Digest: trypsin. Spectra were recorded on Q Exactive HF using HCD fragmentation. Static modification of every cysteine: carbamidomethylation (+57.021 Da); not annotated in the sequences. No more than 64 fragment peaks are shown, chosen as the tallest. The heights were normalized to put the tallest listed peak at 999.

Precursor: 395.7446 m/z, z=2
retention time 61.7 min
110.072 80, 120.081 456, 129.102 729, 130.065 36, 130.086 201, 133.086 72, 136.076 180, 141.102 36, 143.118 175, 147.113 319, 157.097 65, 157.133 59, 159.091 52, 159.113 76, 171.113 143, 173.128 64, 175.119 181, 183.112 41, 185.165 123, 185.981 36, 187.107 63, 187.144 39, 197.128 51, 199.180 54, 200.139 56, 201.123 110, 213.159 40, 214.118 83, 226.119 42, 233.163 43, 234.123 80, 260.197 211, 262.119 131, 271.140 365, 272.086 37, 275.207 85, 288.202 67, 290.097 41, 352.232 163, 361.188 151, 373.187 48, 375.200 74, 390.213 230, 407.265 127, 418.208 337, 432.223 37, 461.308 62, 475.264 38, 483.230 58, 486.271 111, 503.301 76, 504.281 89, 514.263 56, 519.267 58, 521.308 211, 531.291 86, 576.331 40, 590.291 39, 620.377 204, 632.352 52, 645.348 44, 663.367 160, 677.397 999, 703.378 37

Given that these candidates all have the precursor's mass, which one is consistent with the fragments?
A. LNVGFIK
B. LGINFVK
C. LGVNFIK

C, which is LGVNFIK. The b and y ion matches total 5 for A, 4 for B and 8 for C.

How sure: firm
Fragment ions:
y1	147.11
y2	260.20
y3	407.27
y4	521.31
y5	620.38
y6	677.40
b2	171.11
b5	531.29
y1-H2O	129.10
y1-NH3	130.09
y4-H2O	503.30
y4-NH3	504.28
b5-NH3	514.26
a2	143.12
int GVN	271.14
int VNF	361.19
int NFI	375.20
int GVNF	418.21
immonium F	120.08